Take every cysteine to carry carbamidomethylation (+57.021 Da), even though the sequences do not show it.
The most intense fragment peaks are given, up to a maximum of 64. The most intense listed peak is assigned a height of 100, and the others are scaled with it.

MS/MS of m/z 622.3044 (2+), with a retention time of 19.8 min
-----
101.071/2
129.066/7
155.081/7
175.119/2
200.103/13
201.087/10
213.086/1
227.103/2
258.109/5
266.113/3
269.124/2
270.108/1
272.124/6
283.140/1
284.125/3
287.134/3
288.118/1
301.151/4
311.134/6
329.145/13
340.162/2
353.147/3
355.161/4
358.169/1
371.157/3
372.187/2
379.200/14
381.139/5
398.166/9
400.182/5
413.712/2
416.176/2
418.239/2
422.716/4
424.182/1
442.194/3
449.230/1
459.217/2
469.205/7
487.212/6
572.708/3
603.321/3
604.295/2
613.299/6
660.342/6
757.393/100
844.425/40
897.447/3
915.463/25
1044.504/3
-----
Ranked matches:
* AGAEASPGGQSGVR: 99%
Mods: none; Molecular formula: C49H82N18O20; Precursor error: -0.8 ppm; Bonds covered: 9 of 13; Order not shown by the fragments: A1-G2, G9-Q10, S11-V13
Fragment matches:
- 101.071: a2
- 129.066: b2
- 155.081: internal PG
- 175.119: y1
- 200.103: b3
- 201.087: internal AE
- 258.109: internal GAE
- 270.108: internal EAS-H2O
- 272.124: internal AEA
- 288.118: internal EAS
- 301.151: a4
- 311.134: b4-H2O
- 329.145: b4
- 340.162: internal PGGQ
- 372.187: a5
- 379.200: y8^2+
- 400.182: b5
- 413.712: y9-H2O^2+
- 418.239: y4
- 422.716: y9^2+
- 449.230: y10-H2O^2+
- 459.217: a6
- 469.205: b6-H2O
- 487.212: b6
- 603.321: y6
- 613.299: prec-H2O^2+
- 660.342: y7
- 757.393: y8
- 844.425: y9
- 897.447: y10-H2O
- 915.463: y10
- 1044.504: y11

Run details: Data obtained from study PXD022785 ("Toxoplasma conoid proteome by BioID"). The sample was taken from Toxoplasma gondii RH. Sample conditions: strain: RH Δku80 TATi; material: tachyzoites; treatment: biotin; dose: 150 µM; time: 24 h; medium: ED1 medium in human foreskin fibroblasts; extract: streptavidin pulldown. Digestion protease: trypsin. Measured on Q Exactive.